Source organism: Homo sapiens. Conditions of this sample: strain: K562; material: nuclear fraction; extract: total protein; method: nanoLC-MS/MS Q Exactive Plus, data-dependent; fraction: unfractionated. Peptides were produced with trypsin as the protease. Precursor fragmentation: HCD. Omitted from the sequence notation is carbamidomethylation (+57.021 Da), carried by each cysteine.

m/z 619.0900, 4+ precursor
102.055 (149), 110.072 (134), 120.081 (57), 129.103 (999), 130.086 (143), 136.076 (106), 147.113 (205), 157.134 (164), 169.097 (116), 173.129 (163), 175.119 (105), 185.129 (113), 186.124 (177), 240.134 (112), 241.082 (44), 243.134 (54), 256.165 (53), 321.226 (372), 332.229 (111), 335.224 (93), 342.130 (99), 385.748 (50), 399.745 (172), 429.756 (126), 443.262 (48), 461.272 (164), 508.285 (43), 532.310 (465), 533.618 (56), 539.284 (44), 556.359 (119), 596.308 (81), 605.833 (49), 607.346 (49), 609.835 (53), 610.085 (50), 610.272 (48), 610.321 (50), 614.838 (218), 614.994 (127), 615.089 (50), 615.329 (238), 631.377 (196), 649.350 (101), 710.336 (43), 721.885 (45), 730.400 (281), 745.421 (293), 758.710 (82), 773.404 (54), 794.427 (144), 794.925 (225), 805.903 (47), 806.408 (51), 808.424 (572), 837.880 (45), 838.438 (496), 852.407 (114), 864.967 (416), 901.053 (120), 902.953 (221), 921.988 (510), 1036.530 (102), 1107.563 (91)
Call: KRATVLESEGTRESAINVAEGKK (0.99)
Elemental formula: C103H181N33O37
Error: +0.5 ppm
Matched intensity: 71%
Measured neutral mass: 2472.331 Da
Fragment ions: 102.055 is imm(E), 129.103 is y1-18, 130.086 is y1-17, 147.113 is y1, 157.134 is int AI-28, 185.129 is int AI, 186.124 is b5(3+), 243.134 is int LE, 332.229 is y3, 335.224 is b6(2+), 399.745 is b7(2+), 429.756 is y8(2+), 443.262 is b8(2+), 461.272 is y4, 532.310 is y5, 539.284 is b15(3+), 556.359 is b5, 614.838 is precursor-17(4+), 614.994 is b17(3+), 615.089 is precursor-17(4+) M+1, 615.329 is b17(3+) M+1, 631.377 is y6, 721.885 is y14-17(2+), 730.400 is y14(2+), 745.421 is y7, 794.925 is y15(2+), 808.424 is b15(2+), 838.438 is y16(2+), 864.967 is b16(2+), 902.953 is y17(2+), 921.988 is b17(2+)